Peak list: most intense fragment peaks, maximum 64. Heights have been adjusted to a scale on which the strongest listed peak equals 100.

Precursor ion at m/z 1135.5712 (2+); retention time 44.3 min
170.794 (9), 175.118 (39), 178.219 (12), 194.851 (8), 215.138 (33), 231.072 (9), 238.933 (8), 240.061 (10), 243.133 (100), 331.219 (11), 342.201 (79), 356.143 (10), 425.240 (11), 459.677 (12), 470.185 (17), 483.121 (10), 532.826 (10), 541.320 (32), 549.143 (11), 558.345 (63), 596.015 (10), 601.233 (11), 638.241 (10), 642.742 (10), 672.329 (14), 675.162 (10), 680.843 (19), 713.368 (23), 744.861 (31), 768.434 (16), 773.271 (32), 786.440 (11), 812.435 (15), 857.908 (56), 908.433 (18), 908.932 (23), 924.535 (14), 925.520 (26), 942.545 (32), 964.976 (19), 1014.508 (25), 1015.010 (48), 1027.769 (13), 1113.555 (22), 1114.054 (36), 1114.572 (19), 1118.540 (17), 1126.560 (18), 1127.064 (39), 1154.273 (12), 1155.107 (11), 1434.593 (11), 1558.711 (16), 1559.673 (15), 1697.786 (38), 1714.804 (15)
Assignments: y1 (175.118); y2 (331.219); y4 (558.345); y8 (942.545); y13^2 (744.861); y15 (1714.804); y15^2 (857.908); y16^2 (908.433); y17^2 (964.976); y18^2 (1014.508); b2 (243.133); b3 (342.201); y4-NH3 (541.320); y6-NH3 (713.368); y7-NH3 (812.435); y8-H2O (924.535); y8-NH3 (925.520); y15-NH3 (1697.786); a2 (215.138); prec-H2O^2 (1126.560); prec-NH3^2 (1127.064); internal PEE (356.143); internal PEEN (470.185); y16^2+i (908.932); y18^2+i (1015.010)
Leading candidate: IEVITPEENMGDIVGDLNRR
ID confidence: high, 90%
Other contenders: none found
PTMs: none
Monoisotopic mass: 2269.1372 Da
Intensity explained: 66%
Bonds covered: 9 of 19
Precursor neutral mass: 2269.128 Da

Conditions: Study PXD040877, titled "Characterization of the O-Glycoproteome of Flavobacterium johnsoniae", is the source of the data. Source organism: Flavobacterium johnsoniae UW101. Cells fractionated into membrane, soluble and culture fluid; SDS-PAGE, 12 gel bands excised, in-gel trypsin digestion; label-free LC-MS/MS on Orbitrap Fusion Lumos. Experimental condition: strain: UW101; extract: SDS-PAGE gel bands, trypsin digest. The enzyme used for digestion was trypsin. Which instrument? Orbitrap Fusion Lumos.